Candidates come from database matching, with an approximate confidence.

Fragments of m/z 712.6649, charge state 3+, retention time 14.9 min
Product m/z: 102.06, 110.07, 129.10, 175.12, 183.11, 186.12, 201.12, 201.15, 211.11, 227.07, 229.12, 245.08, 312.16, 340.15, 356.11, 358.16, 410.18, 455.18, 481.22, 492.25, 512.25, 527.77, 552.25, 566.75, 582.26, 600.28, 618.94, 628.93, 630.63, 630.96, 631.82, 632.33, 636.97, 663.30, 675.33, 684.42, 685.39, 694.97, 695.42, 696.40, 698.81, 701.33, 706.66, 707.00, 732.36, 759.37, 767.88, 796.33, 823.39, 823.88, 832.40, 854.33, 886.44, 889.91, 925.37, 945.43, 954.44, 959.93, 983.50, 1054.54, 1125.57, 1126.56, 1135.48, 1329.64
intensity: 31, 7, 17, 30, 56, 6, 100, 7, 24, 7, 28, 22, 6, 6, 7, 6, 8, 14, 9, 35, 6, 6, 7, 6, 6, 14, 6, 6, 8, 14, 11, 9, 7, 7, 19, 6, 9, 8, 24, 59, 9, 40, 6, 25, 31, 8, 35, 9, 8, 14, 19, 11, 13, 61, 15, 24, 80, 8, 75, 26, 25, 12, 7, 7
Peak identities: a1 (102.06) | imm. H (110.07) | y1 (175.12) | internal-GK (186.12) | a2 (201.12) | b2-H2O (211.11) | internal-ED-H2O (227.07) | b2 (229.12) | internal-ED (245.08) | b3-H2O (340.15) | b3 (358.16) | b4-H2O (455.18) | y8²⁺ (492.25) | y9²⁺ (527.77) | y4 (600.28) | y11²⁺ (631.82) | y12²⁺ (675.33) | y5 (701.33) | p-H2O³⁺ (706.66) | y13²⁺ (732.36) | y14-NH3²⁺ (759.37) | y14²⁺ (767.88) | y15-H2O²⁺ (823.39) | y15-NH3²⁺ (823.88) | y15²⁺ (832.40) | y7 (886.44) | y16²⁺ (889.91) | y17-H2O²⁺ (945.43) | y17²⁺ (954.44) | y8 (983.50) | y9 (1054.54) | y10 (1125.57) | b11-H2O (1135.48)
Match: EVEDEANSHAAPGKTYFDR
Conf.: 99%
Also possible: none found
Chemical formula: C91H134N26O34 | Monoisotopic mass: 2134.9556 Da | Precursor mass error: +8.1 ppm | Matched intensity: 68% | Bond coverage: 14 of 18 | Source protein: DUF7744 domain-containing protein (SAMN02745219_00714, A0A1M6CPV5) | Position in protein: 171-189 | Observed mass: 2134.973 Da

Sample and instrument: The sample under study is from Desulfofundulus sp. TPOSR. Conditions of this sample: strain: TPOSR (DSM 110707); genome: GCF_011393055.1; material: cells; time: mid-exponential phase. The enzyme used for digestion was trypsin. Instrument and fragmentation method: Orbitrap Exploris 480, HCD.